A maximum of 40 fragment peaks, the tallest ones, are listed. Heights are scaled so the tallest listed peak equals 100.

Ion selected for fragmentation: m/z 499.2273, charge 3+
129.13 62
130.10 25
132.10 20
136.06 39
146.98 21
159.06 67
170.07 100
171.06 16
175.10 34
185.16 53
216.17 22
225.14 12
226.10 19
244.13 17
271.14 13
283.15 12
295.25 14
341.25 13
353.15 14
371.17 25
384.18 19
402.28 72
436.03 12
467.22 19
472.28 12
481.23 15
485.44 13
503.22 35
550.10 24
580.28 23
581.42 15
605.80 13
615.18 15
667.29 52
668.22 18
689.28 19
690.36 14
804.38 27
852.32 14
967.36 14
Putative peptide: WEQTM(ox)HSIYER
Probability correct: 99%
Modifications: oxidation on M5 | Precursor mass error: +2.6 ppm | Share of listed intensity explained: 27% | From protein: Malonyl-CoA-acyl carrier protein transacylase, mitochondrial (Mcat, Q8R3F5) | Protein positions: 324-334 | Species: Mus musculus | Precursor neutral mass: 1494.660 Da
Fragment assignments: 136.06 -> imm. Y; 159.06 -> imm. W; 175.10 -> y1+; 467.22 -> y3+; 580.28 -> y4+; 667.29 -> y5+; 668.22 -> y5+ 13C; 804.38 -> y6+

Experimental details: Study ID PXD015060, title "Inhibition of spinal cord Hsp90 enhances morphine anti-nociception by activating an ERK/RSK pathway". Species: Mus musculus. Experimental condition: material: spinal cord lysate; extract: SDS-PAGE gel slice, in-gel trypsin digest. Recorded on Orbitrap Fusion Lumos. The fragment scans are low resolution (about ±0.5 m/z).